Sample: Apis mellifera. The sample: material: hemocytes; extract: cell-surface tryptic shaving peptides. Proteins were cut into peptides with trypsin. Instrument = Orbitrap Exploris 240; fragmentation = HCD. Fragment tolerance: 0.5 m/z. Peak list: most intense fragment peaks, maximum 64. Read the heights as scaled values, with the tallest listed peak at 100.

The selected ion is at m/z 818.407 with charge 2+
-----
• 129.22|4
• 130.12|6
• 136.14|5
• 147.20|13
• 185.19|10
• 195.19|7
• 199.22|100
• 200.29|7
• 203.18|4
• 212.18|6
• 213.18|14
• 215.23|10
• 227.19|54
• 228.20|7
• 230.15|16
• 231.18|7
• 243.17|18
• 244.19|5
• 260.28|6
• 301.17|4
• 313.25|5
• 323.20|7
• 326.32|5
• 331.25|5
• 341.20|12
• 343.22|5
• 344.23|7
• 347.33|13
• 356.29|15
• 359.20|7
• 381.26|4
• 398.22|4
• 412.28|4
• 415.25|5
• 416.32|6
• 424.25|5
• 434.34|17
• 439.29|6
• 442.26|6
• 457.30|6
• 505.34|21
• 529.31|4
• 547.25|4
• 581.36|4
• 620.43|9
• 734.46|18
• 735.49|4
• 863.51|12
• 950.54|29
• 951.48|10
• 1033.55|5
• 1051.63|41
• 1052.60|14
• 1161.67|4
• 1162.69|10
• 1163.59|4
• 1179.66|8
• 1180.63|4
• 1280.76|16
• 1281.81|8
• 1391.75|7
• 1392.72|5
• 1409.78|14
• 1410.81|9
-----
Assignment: IIETQTSENDASSIK, very strong, 99%
Molecular formula: C67H114N18O29 | Calculated monoisotopic mass: 1634.7999 Da | Intensity explained: 73% | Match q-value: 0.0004
Fragment ions: 129.22: y1-18, 130.12: y1-17, 147.20: y1, 199.22: a2, 227.19: b2, 243.17: y2-17, 260.28: y2, 347.33: y3, 356.29: b3, 416.32: y4-18, 434.34: y4, 439.29: b4-18, 457.30: b4, 505.34: y5, 581.36: y11-18^2, 620.43: y6, 734.46: y7, 735.49: y7 M+1, 863.51: y8, 950.54: y9, 951.48: y9 M+1, 1033.55: y10-18, 1051.63: y10, 1052.60: y10 M+1, 1161.67: y11-18, 1162.69: y11-17, 1163.59: y11-17 M+1, 1179.66: y11, 1180.63: y11 M+1, 1280.76: y12, 1281.81: y12 M+1, 1391.75: y13-18, 1409.78: y13, 1410.81: y13 M+1